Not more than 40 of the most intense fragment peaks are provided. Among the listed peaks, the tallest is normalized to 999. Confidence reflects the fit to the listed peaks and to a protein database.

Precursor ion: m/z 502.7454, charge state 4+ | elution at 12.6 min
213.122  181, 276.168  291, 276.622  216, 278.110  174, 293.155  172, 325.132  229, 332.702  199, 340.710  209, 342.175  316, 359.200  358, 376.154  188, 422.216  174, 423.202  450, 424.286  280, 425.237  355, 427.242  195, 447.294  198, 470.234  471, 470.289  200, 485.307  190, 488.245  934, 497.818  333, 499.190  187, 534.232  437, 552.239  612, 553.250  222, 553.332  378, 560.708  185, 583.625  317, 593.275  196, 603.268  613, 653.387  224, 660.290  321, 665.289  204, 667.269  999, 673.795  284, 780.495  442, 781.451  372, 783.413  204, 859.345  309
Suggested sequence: IKVEKPVVEM[Oxidation]DGDEM[Oxidation]TR [strong]
Modified residues: oxidation on M10 and oxidation on M15; Formula: C83H142N22O31S2; Mass error: -6.4 ppm; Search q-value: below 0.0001; Taxon: Mus musculus; Precursor neutral mass: 2006.952 Da; Order not shown by the fragments: I1-E4, K5-V8, E9-G12, T16-R17
Fragment ions: 276.17 is y2+, 423.20 is y3+, 552.24 is y4+, 276.62 is y4++, 667.27 is y5+, 470.29 is b4+, 447.29 is b8++, 359.20 is y3-CH4SO+, 488.25 is y4-CH4SO+, 534.23 is y4-H2O+, 603.27 is y5-CH4SO+, 325.13 is y5-H2O++, 660.29 is y6-CH4SO+, 376.15 is VEM[Oxidation] internal, 425.24 is PVVE internal, 485.31 is KVEK internal

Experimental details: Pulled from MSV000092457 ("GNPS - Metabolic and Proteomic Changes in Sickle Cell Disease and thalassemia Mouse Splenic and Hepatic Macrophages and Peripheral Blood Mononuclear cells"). Organism: Mus musculus. Conditions of this sample: material: spleen macrophages; health: beta-thalassemia; genotype: Hbbth3/+ (heterozygous beta1/beta2 globin deletion). Digest: trypsin. Mass spectrometer used: timsTOF Pro 2.